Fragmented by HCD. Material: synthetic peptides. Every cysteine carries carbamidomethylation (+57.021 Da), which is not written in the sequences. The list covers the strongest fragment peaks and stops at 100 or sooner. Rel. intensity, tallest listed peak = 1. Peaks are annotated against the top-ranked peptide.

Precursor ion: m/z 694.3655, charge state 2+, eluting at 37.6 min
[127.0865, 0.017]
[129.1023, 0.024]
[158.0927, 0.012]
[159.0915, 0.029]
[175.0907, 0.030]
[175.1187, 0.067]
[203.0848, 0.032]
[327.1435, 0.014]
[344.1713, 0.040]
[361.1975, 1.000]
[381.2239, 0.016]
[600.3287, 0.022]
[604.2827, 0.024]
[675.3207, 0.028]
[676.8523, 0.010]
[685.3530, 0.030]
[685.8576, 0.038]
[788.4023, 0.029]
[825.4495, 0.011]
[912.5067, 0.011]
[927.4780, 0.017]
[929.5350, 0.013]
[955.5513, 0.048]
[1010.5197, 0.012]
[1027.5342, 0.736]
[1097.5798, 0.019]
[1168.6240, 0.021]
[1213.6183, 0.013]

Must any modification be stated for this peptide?
Negative.

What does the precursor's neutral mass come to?
The m/z less the proton mass (1.00728), all multiplied by 2, is 1386.716 Da.

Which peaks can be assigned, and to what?
158.0927 = y1-NH3; 159.0915 = imm W; 175.0907 = a2; 175.1187 = y1; 203.0848 = b2; 344.1713 = y2-NH3; 361.1975 = y2; 600.3287 = b6; 604.2827 = y5; 675.3207 = y6; 685.8576 = precursor-NH3(2+); 788.4023 = y7; 912.5067 = b10; 927.4780 = y8-NH3; 1027.5342 = b11; 1097.5798 = y10-NH3; 1168.6240 = y11-NH3; 1213.6183 = b12

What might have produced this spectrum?
AMAGLRLAGADWR
Confidence: 99%

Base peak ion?
The ion y2 accounts for m/z 361.1975: the last 2 residues (WR), charge 1+.

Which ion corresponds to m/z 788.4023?
At m/z 788.4023 the ion is y7, which denotes the last 7 residues (LAGADWR), charge 1+.